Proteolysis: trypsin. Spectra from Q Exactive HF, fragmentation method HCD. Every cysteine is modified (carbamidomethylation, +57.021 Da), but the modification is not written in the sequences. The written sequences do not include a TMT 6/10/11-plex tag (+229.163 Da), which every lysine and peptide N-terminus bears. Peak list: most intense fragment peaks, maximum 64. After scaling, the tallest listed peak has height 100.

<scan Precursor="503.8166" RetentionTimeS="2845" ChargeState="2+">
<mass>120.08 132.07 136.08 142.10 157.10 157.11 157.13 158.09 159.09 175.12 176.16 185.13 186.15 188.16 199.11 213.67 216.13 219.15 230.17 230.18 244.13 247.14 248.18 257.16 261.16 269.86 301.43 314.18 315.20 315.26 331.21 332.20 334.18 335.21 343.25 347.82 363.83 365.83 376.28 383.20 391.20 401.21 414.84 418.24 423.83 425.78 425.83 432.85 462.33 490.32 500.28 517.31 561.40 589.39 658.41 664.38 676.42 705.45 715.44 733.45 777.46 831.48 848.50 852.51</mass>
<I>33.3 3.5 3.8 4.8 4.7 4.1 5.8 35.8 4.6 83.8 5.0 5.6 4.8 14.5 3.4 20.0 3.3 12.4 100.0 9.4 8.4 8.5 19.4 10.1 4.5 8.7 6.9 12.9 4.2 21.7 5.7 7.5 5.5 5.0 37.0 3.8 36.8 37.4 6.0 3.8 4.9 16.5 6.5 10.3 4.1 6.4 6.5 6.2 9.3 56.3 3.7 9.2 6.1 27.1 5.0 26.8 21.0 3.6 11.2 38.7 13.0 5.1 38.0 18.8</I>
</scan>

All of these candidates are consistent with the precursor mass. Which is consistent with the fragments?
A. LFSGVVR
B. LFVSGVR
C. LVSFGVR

LFVSGVR, candidate B. Matched fragment ions of the b and y series: 6 for A, 10 for B and 6 for C.

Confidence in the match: 99%
Peaks accounted for:
m/z 175.12: y1
m/z 331.21: y3
m/z 418.24: y4
m/z 517.31: y5
m/z 664.38: y6
m/z 343.25: b1
m/z 490.32: b2
m/z 589.39: b3
m/z 676.42: b4
m/z 733.45: b5
m/z 157.11: y1-H2O
m/z 158.09: y1-NH3
m/z 257.16: y2-NH3
m/z 314.18: y3-NH3
m/z 401.21: y4-NH3
m/z 500.28: y5-NH3
m/z 658.41: b4-H2O
m/z 715.44: b5-H2O
m/z 315.26: a1
m/z 462.33: a2
m/z 561.40: a3
m/z 705.45: a5
m/z 157.10: int(GV)
m/z 219.15: int(FV-CO)
m/z 244.13: int(VSG)
m/z 247.14: int(FV)
m/z 334.18: int(FVS)
m/z 391.20: int(FVSG)
m/z 120.08: imm. F
m/z 230.17: whole tag